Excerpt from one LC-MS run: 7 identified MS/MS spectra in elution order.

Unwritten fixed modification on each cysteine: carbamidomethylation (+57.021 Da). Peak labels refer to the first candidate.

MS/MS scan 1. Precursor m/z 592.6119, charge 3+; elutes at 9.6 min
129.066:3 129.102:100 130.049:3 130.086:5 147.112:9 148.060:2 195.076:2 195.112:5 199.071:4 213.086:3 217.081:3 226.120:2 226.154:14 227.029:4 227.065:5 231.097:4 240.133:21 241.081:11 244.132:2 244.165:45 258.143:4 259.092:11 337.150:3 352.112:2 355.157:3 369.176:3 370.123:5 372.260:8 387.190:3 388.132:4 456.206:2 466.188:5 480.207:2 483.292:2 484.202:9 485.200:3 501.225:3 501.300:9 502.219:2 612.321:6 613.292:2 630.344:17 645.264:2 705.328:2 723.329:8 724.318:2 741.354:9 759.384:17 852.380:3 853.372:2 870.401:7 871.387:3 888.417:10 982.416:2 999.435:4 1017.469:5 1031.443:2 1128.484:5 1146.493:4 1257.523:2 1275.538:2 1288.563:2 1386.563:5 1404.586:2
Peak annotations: y1+ +K at 147.112, y2+ +P at 244.165, y3+ +K at 372.260, y4+ +E at 501.300, y5+ +E at 630.344, y6+ +E at 759.384, y7+ +E at 888.417, y8+ +E at 1017.469, b4+ at 502.219, b9+ at 1146.493, b10+ +E at 1275.538, b11+ +E at 1404.586, y1-H2O+ at 129.102, y1-NH3+ at 130.086, y2-H2O+ at 226.154, y4-H2O+ at 483.292, y7-NH3+ at 871.387, b2-H2O+ at 227.065, b3-H2O+ at 355.157, b4-H2O+ at 484.202, b5-NH3+ at 613.292, b8-H2O+ at 999.435, b9-H2O+ at 1128.484, b10-H2O+ at 1257.523, b11-H2O+ at 1386.563, a2+ at 217.081, internal-EE-CO at 231.097, internal-KE-H2O at 240.133, internal-EE-H2O at 241.081, internal-KE at 258.143, internal-EE at 259.092, internal-EEE-H2O at 370.123, internal-EEE at 388.132
Putative IDs:
* EDKEKEEEEEEKPK (0.98)
Mass error: +1.7 ppm

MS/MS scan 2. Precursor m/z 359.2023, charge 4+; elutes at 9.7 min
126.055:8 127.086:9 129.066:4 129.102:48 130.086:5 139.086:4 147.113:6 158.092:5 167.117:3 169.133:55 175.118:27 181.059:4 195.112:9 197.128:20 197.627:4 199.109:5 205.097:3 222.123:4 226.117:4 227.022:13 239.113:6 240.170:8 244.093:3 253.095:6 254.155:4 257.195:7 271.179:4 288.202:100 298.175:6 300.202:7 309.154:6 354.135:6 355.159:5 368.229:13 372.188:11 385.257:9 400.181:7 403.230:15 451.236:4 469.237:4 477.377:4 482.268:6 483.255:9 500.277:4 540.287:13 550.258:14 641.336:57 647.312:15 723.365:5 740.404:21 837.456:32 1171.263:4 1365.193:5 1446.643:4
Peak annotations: y1+ +R at 175.118, y2+ +L at 288.202, y3+ +D at 403.230, y4+ +H at 540.287, y5+ +T at 641.336, y6+ +V at 740.404, y7+ +P at 837.456, b2+ +KK at 257.195, b2++ at 129.102, b3+ +Q at 385.257, b4+ +D at 500.277, y1-NH3+ at 158.092, y2-NH3+ at 271.179, b2-NH3+ at 240.170, b3-NH3+ at 368.229, b4-H2O+ at 482.268, b4-NH3+ at 483.255, internal-PP-CO at 167.117, internal-PV-CO at 169.133, internal-PP at 195.112, internal-PV at 197.128, internal-TH at 239.113, internal-QD at 244.093, internal-HD at 253.095, internal-PVT at 298.175, internal-KQD at 372.188, internal-KQDP at 469.237, internal-PVTHD at 550.258, internal-PPVTHD at 647.312
Putative IDs:
* KKQDPPVTHDLR (0.99)
Mass error: +1.0 ppm

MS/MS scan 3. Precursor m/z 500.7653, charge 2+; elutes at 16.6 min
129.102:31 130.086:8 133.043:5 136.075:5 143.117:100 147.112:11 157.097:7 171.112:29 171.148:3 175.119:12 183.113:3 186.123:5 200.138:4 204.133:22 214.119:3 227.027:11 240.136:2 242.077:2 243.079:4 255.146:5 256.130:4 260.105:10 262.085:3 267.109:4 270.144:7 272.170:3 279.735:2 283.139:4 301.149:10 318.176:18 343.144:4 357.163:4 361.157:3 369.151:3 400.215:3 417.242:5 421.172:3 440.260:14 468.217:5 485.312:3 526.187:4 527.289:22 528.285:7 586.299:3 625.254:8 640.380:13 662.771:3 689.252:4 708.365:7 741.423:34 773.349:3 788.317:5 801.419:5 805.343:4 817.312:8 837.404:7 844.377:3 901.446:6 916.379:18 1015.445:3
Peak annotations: y1+ +R at 175.119, y2+ +P at 272.170, y4+ +PA at 440.260, y5+ +S at 527.289, y6+ +I at 640.380, y7+ +T at 741.423, y8+ +C at 901.446, b2+ +VC at 260.105, b3+ +T at 361.157, y2-NH3+ at 255.146, b3-H2O+ at 343.144, internal-SPA at 256.130, imm(C(cam)) at 133.043
Putative IDs:
* VCTISPAPR (0.99)
Mass error: -1.1 ppm

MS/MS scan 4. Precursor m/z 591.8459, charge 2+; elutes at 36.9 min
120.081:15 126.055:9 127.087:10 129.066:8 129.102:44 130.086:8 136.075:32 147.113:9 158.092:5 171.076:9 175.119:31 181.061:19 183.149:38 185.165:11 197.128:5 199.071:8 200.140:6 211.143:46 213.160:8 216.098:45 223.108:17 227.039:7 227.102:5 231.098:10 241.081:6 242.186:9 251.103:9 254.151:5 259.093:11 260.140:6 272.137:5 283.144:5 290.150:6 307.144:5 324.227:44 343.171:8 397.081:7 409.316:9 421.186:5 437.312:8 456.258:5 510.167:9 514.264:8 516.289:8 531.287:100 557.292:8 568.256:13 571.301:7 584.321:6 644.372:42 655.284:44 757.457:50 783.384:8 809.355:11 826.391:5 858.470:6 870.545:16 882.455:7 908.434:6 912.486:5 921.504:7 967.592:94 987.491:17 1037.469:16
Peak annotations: y1+ +R at 175.119, y5+ at 531.287, y6+ +I at 644.372, y7+ +L at 757.457, y8+ +L at 870.545, y9+ +P at 967.592, b2+ +SQ at 216.098, y1-NH3+ at 158.092, y5-NH3+ at 514.264, b2-NH3+ at 199.071, internal-PLL at 324.227, internal-PLLI at 437.312
Putative IDs:
* SQPLLIPTTGR (0.99)
Mass error: +0.4 ppm

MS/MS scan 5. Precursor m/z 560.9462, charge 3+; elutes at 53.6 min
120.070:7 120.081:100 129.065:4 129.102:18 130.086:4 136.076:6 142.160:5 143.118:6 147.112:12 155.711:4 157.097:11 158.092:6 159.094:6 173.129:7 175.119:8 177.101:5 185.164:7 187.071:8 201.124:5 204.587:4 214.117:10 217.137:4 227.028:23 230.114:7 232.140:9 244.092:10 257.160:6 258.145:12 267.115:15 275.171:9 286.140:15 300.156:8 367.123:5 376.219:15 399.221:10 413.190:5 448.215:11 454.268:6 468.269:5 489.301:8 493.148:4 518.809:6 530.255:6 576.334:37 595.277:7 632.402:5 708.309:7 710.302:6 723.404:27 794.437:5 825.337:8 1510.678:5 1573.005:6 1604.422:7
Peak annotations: y1+ +K at 147.112, y2+ +Q at 275.171, y3+ +T at 376.219, y4+ +L at 489.301, y5+ +S at 576.334, y6+ +F at 723.404, y7+ +A at 794.437, b2+ +VG at 157.097, b3+ +E at 286.140, b4+ +L at 399.221, b5+ +M at 530.255, y1-NH3+ at 130.086, y2-H2O+ at 257.160, a2+ at 129.102, a3+ at 258.145, internal-SL-CO at 173.129, internal-GE at 187.071, internal-SL at 201.124, internal-TQ at 230.114, internal-DQ at 244.092, internal-GEL at 300.156, imm(F) at 120.081
Putative IDs:
* VGELMDQNAFSLTQK (0.99)
Mass error: -1.2 ppm
Probably co-isolated: HPNLDMFDDFSEGR [z=3] - y1+ at 175.119, y2+ at 232.140, y4+ at 448.215, y5+ at 595.277, b6+ at 708.309, y6+ at 710.302, y7+ at 825.337

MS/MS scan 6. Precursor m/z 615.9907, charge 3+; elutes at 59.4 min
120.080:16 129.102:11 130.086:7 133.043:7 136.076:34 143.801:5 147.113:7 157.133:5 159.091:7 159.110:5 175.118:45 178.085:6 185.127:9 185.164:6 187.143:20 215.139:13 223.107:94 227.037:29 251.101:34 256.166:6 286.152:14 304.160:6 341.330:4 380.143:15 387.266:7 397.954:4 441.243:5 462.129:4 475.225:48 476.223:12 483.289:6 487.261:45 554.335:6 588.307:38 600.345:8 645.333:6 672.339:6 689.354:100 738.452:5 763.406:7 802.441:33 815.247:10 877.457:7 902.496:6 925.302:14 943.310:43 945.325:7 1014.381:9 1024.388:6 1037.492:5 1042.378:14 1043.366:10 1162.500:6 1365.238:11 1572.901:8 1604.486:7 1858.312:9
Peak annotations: y1+ +R at 175.118, y4+ +PQS at 487.261, y5+ +L at 600.345, y6+ +Y at 763.406, y7+ +N at 877.457, y8+ +C at 1037.492, b2+ +IA at 185.127, b3+ +A at 256.166, b5+ +LN at 483.289, b6+ +A at 554.335, b8+ +LA at 738.452, a2+ at 157.133, imm(C(cam)) at 133.043, imm(Y) at 136.076
Putative IDs:
* IAALNALAACNYLPQSR (0.99)
Mass error: -3.5 ppm

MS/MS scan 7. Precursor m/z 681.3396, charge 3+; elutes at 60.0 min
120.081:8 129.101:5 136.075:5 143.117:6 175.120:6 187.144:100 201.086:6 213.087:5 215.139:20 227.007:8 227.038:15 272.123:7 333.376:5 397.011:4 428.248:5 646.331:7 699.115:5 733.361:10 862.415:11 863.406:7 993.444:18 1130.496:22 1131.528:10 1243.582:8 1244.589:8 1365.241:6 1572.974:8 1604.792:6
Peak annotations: y1+ +R at 175.120, y5+ at 646.331, y6+ +S at 733.361, y7+ +E at 862.415, y8+ +M at 993.444, y9+ +H at 1130.496, y10+ +L at 1243.582, b2+ +TI at 215.139, a2+ at 187.144, internal-EA at 201.086, internal-EAA at 272.123, y10+ iso1 at 1244.589
Putative IDs:
* TIEAAEALLHMESPTCLR (0.90)
Mass error: -0.1 ppm

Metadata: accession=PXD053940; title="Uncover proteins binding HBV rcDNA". The analysed material came from Homo sapiens. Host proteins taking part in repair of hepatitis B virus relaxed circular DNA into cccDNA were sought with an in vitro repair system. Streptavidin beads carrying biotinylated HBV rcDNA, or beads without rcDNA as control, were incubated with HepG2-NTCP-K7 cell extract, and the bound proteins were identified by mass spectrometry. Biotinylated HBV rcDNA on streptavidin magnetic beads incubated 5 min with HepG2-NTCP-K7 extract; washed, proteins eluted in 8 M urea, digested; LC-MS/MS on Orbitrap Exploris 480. Enzymatic digestion was performed using trypsin. Fragmentation was carried out by HCD, with Orbitrap Exploris 480 as the instrument.